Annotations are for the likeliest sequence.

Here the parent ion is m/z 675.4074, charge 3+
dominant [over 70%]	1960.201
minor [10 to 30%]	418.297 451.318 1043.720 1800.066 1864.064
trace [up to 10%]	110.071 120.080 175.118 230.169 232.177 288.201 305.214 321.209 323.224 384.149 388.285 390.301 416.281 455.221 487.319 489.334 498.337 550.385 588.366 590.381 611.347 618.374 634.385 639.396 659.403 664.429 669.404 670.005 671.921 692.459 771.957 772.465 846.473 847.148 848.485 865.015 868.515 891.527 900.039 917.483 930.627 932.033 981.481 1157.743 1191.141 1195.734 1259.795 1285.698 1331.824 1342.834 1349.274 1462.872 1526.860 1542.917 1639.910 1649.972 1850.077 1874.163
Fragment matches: 175.118 [y1] | 288.201 [y2] | 305.214 [cleaved tag] | 390.301 [a1] | 418.297 [b1] | 489.334 [b2] | 498.337 [y4] | 590.381 [a3] | 618.374 [b3] | 669.404 [p-H2O³⁺] | 917.483 [b6-CH4SO] | 930.627 [y5] | 981.481 [b6] | 1043.720 [y6] | 1259.795 [y8] | 1342.834 [y9-CH4SO] | 1462.872 [b8-CH4SO] | 1526.860 [b8] | 1542.917 [y11-CH4SO] | 1850.077 [b11]
Best hit: (+304.21)-IAEM(+15.99)TDIK(+304.21)PILR
Assignment confidence: 0.99
Modified residues: a TMTpro tag on the N-terminus, oxidation on M4 and a TMTpro tag on K8 | Chemical formula: C78[13C]14H160N18[15N]4O25S | Precursor error: +0.3 ppm | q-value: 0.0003 | Protein match: Presequence protease, mitochondrial (Pitrm1, Q8K411) | Organism: Mus musculus | Precursor neutral mass: 2023.200 Da | Order not shown by the fragments: T5-D6, P9-I10

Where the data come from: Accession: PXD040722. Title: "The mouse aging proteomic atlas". The sample is from Mus musculus. Conditions of this sample: strain: C57BL/6J; genotype: wild type; mixed in run: ages 6, 15, 24 and 30 months. Proteolytic enzyme: trypsin. The mass spectrometer was Orbitrap Fusion Lumos.